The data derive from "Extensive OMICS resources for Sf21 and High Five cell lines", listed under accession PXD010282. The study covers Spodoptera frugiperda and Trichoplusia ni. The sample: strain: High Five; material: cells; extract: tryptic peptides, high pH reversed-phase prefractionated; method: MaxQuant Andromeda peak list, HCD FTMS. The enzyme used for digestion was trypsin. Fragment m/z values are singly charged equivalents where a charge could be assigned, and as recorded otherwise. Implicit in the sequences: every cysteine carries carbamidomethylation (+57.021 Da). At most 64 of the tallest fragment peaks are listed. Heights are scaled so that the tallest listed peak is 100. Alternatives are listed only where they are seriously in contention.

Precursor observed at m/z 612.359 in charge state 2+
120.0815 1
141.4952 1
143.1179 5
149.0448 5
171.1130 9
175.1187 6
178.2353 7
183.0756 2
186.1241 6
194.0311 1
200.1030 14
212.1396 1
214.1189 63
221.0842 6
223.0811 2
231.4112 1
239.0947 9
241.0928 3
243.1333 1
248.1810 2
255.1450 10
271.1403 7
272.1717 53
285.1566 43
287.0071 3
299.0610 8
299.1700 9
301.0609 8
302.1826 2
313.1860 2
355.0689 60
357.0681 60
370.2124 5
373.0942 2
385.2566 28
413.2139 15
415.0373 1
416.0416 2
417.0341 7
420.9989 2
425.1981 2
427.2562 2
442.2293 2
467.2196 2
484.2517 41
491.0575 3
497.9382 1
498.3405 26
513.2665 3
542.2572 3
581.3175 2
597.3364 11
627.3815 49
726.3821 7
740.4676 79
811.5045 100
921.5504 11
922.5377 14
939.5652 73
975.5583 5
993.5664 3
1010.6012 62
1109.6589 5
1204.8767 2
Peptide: (+43.01)-AVAQALEIIPR
Match confidence: highly likely, 90%
PTMs: carbamylation on the N-terminus
Chemical formula: C54H94N16O16
Monoisotopic mass: 1222.7034 Da
Intensity explained: 77%
Backbone bonds with an ion: 10 of 10
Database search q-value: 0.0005
Neutral mass: 1222.703 Da
Ion assignments: 175.12 (y_1+), 272.17 (y_2+), 385.26 (y_3+), 498.34 (y_4+), 627.38 (y_5+), 740.47 (y_6+), 811.50 (y_7+), 939.57 (y_8+), 1010.60 (y_9+), 1109.66 (y_10+), 214.12 (b_2+), 285.16 (b_3+), 413.21 (b_4+), 484.25 (b_5+), 597.34 (b_6+), 726.38 (b_7+), 255.15 (y_2-NH3+), 921.55 (y_8-H2O+), 922.54 (y_8-NH3+), 993.57 (y_9-NH3+), 186.12 (a_2+), 143.12 (internal-VA-CO), 171.11 (internal-VA), 200.10 (internal-AQ), 243.13 (internal-LE), 271.14 (internal-AQA), 299.17 (internal-VAQ), 313.19 (internal-QAL), 427.26 (internal-ALEI), 442.23 (internal-QALE)